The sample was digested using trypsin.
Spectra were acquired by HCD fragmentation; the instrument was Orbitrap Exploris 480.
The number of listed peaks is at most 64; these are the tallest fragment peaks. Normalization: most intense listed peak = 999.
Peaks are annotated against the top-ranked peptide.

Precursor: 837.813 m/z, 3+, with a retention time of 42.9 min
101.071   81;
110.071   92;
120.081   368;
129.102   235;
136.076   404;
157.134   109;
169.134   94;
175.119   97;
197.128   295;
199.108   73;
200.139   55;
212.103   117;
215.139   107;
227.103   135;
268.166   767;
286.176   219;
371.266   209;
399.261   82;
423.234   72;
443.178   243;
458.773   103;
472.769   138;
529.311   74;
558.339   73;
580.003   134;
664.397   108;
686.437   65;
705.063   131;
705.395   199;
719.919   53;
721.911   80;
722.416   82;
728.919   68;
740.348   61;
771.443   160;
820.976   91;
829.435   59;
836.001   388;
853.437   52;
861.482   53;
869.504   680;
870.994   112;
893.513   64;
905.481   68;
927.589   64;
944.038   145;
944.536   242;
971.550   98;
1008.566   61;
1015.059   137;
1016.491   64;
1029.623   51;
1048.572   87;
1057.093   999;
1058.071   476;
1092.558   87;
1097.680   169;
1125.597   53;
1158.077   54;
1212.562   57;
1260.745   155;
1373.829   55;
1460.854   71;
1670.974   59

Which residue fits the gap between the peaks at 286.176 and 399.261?
The residue matching the gap of 113.085 is leucine or isoleucine (L/I), residue mass 113.084.

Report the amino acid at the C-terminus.
It is arginine (R).

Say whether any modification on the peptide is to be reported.
No modifications to list.

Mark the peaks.
175.119 is y1 +R; 558.339 is y5; 686.437 is y6 +K; 1097.680 is y10; 1260.745 is y11 +Y; 1373.829 is y12 +L; 1460.854 is y13 +S; 1670.974 is y15 +PL; 836.001 is y15^2+; 893.513 is y16^2+ +D; 944.038 is y17^2+ +T; 1008.566 is y18^2+ +E; 1057.093 is y19^2+ +P; 215.139 is b2 +LT; 286.176 is b3 +A; 399.261 is b4 +I; 722.416 is y13-NH3^2+; 1048.572 is y19-NH3^2+; 197.128 is b2-H2O; 268.166 is b3-H2O; 371.266 is a4; 199.108 is int(PE-CO); 200.139 is int(KA); 227.103 is int(PE); 443.178 is int(PETD); 101.071 is Imm-Q; 136.076 is Imm-Y; 944.536 is y17^2+ M+1

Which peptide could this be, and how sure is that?
LTAIPETDPLSLYGLQLKAQLAR
Est. probability: 99%
Alternative assignments: -

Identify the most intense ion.
That's y19^2+ at m/z 1057.093, in other words the last 19 residues (PETDPLSLYGLQLKAQLAR), charge 2+.